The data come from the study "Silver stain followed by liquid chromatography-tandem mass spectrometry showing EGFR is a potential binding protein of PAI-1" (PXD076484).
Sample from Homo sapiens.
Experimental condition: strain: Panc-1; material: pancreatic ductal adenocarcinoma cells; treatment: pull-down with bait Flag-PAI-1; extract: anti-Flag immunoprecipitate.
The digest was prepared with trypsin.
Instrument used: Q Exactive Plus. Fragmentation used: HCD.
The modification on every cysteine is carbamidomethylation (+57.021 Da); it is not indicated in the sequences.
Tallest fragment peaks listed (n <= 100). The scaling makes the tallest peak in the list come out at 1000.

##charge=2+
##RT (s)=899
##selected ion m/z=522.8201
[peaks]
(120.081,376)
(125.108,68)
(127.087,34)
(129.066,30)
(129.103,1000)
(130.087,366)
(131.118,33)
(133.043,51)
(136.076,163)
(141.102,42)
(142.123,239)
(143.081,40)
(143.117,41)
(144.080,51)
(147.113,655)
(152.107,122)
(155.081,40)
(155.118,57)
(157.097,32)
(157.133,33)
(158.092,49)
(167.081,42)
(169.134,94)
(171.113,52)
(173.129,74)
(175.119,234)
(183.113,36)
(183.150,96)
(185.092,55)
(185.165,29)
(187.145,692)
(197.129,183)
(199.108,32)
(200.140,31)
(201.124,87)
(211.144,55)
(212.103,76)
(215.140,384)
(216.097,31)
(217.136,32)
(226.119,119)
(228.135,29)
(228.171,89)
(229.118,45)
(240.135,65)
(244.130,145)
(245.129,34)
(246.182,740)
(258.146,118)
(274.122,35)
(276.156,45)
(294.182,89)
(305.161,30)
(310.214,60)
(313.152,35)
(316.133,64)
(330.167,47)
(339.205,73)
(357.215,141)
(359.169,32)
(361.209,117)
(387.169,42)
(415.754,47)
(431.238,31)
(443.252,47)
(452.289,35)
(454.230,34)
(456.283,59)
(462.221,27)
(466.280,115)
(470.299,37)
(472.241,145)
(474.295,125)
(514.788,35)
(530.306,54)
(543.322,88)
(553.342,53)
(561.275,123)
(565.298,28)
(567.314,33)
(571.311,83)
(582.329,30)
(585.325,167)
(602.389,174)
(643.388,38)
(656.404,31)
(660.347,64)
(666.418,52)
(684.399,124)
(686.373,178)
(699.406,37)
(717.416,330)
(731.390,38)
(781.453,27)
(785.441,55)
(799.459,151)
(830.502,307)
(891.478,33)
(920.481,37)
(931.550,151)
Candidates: {"LTLDKLDVK": "99%"}
Modified residues: none | Monoisotopic mass: 1043.6227 Da | Precursor mass error: +2.9 ppm | Backbone bonds with an ion: 8 of 8 | Protein match: Phosphoglycerate kinase 1 (PGK1, P00558) | Position in protein: 7-15
Annotation:
| m/z | ion |
|---|---|
| 129.103 | y1-H2O |
| 130.087 | y1-NH3 |
| 147.113 | y1 |
| 187.145 | a2 |
| 197.129 | b2-H2O |
| 201.124 | int. LD-CO |
| 215.140 | b2 |
| 228.171 | y2-H2O |
| 229.118 | int. LD |
| 244.130 | int. DK |
| 246.182 | y2 |
| 310.214 | b3-H2O |
| 330.167 | int. TLD |
| 357.215 | int. LDK |
| 361.209 | y3 |
| 415.754 | y7^2+ |
| 443.252 | b4 |
| 456.283 | y4-H2O |
| 466.280 | y8^2+ |
| 470.299 | int. LDKL |
| 472.241 | int. DKLD |
| 474.295 | y4 |
| 553.342 | b5-H2O |
| 602.389 | y5 |
| 666.418 | b6-H2O |
| 699.406 | y6-H2O |
| 717.416 | y6 |
| 781.453 | b7-H2O |
| 799.459 | b7 |
| 830.502 | y7 |
| 931.550 | y8 |